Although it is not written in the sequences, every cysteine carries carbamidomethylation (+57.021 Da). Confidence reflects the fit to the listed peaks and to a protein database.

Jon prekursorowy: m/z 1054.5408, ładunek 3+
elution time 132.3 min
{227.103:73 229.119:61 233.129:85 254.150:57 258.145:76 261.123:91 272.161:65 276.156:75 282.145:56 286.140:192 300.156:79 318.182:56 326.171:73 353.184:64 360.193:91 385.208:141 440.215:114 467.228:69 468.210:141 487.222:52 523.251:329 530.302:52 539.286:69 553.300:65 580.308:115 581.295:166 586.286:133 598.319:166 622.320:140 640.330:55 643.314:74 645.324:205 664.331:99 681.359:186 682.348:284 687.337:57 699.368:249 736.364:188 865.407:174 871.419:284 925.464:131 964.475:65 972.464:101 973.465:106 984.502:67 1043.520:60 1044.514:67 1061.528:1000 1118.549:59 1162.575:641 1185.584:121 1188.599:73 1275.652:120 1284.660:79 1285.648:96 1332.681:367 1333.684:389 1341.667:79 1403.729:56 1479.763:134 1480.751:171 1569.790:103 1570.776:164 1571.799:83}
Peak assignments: 276.156 y2 +EK | 523.251 y4 +GW(kyn) | 622.320 y5 +V | 736.364 y6 +N | 865.407 y7 +E | 964.475 y8 +V | 1061.528 y9 +P | 1162.575 y10 +T | 1275.652 y11 +I | 1332.681 y12 +G | 1479.763 y13 +F | 300.156 b3 +EGL | 598.319 b6 +ANL | 699.368 b7 +T | 925.464 b9 +PE | 1185.584 b11 +PY | 1284.660 b12 +V | 1341.667 b13 +G | 1569.790 b15 +LD | 258.145 y2-H2O | 1043.520 y9-H2O | 282.145 b3-H2O | 353.184 b4-H2O | 467.228 b5-H2O | 468.210 b5-NH3 | 580.308 b6-H2O | 581.295 b6-NH3 | 681.359 b7-H2O | 682.348 b7-NH3 | 272.161 a3 | 227.103 int PE | 229.119 int LD | 233.129 int PY-CO | 261.123 int PY | 286.140 int GLD | 318.182 int LFG | 326.171 int PVE | 360.193 int PYV | 385.208 int VGLD | 440.215 int PVEN | 487.222 int PEPY | 530.302 int PYVGL | 539.286 int PVENV | 586.286 int PEPYV | 643.314 int PEPYVG | 645.324 int PYVGLD | 1333.684 y12 M+1
Best hit: EGLANLTPEPYVGLDLFGITPVENVGW(kyn)EK (prob. 90%)
Mass error: +1.2 ppm; Cleavages seen: 19 of 28; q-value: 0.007; Precursor neutral mass: 3160.601 Da; Order not shown by the fragments: E1-L3, A4-L6, P8-E9, P10-Y11, L14-D15, G26-W27, E28-K29

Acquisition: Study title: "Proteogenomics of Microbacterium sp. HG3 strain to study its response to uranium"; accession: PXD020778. Origin (species): Microbacterium sp. Sample details: strain: HG3. Protease for the digest: trypsin. Instrument = Q Exactive HF.